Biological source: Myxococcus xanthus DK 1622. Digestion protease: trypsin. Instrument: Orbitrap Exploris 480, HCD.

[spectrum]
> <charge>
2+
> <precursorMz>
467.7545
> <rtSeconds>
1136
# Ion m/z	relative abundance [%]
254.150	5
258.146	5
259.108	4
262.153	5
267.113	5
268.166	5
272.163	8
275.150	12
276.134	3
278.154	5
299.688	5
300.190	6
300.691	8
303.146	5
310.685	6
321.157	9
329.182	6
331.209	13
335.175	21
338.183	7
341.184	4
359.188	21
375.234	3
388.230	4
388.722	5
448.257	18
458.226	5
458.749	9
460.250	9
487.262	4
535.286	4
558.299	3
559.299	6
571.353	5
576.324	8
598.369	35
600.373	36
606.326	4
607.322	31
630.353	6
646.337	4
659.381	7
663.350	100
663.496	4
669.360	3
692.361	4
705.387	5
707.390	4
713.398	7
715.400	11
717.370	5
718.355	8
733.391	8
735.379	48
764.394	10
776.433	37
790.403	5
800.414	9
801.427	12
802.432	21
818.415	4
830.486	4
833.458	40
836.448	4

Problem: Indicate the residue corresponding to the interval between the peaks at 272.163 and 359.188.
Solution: The peaks are 87.025 apart, matching serine (S) with residue mass 87.032.

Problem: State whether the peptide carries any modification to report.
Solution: No, nothing to report.

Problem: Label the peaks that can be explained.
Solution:
278.154  y2
335.175  y3
448.257  y4
576.324  y5
663.350  y6
776.433  y7
388.722  y7²⁺
833.458  y8
272.163  b3
359.188  b4
559.299  y5-NH3
254.150  b3-H2O
341.184  b4-H2O
458.749  p-H2O²⁺
258.146  int(GLS)
329.182  int(LSQ)

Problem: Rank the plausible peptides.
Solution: TGLSQLGMK (99%)

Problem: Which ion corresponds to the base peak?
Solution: At m/z 663.350 the ion is y6, which denotes the last 6 residues (SQLGMK), charge 1+.

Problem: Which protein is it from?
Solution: Uncharacterized protein (MXAN_4552, Q1D3Q3), residues 109 to 117.

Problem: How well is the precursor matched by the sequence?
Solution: Taking 467.7550 as the calculated m/z, the error equals -1.0 ppm.

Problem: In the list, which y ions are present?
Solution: y2, y3, y4, y5, y6, y7 and y8.